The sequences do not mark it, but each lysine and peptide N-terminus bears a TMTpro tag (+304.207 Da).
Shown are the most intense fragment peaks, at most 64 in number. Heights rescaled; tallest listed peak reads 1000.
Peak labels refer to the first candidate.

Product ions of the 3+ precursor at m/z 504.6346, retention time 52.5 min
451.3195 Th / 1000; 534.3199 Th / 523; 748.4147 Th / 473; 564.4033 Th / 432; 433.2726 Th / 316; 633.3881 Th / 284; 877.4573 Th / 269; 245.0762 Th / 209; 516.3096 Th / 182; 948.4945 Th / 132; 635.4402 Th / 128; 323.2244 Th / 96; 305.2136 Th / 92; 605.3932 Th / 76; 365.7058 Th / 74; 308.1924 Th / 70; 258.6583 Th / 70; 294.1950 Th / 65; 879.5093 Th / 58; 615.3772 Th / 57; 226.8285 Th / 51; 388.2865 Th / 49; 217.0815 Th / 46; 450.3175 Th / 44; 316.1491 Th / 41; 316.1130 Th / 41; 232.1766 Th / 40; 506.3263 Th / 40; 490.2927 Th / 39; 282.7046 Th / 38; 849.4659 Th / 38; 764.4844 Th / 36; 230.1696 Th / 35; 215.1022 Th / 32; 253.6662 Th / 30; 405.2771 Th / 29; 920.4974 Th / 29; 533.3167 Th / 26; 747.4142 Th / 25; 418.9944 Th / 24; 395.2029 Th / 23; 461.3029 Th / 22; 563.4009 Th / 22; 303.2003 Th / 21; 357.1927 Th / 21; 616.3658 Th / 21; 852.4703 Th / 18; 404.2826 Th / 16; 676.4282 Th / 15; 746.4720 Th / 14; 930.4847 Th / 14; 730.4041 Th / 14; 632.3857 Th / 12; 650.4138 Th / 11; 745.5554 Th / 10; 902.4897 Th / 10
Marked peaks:
ion	m/z
y1 +K	451.32
y2 +L	564.40
y2^2	282.70
y3 +A	635.44
y4 +E	764.48
y5 +D	879.51
b1 +Q	433.27
b2 +T	534.32
b3 +V	633.39
b4 +D	748.41
b5 +E	877.46
b6 +A	948.49
y4-H2O	746.47
b2-H2O	516.31
b3-H2O	615.38
b3-NH3	616.37
b4-H2O	730.40
b6-H2O	930.48
a1	405.28
a2	506.33
a3	605.39
a5	849.47
a6	920.50
int. VD	215.10
int. DE-CO	217.08
int. DE	245.08
int. DEA	316.11
int. TVD	316.15
cleaved tag	305.21
Best candidate: QTVDEALK [firm, 99%]
Mods: only the fixed ones
Calculated monoisotopic mass: 1510.8852 Da
Precursor mass error: -2.1 ppm
Share of listed intensity explained: 83%
Bond coverage: 7 of 7
Protein match: Maltose/maltodextrin-binding periplasmic protein (malE, P0AEX9)
Position in protein: 381-388
Neutral mass: 1510.882 Da
Stretches of unproven order: none

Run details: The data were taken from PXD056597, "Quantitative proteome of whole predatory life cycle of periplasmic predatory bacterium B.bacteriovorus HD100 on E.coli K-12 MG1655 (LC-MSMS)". Derived from Bdellovibrio bacteriovorus HD100. Sample conditions: strain: HD100 and K-12 MG1655; material: cell pellet; genotype: wild type; medium: Ca/HEPES buffer. Digestion enzyme: trypsin. Mass spectrometer used: Orbitrap Fusion Lumos.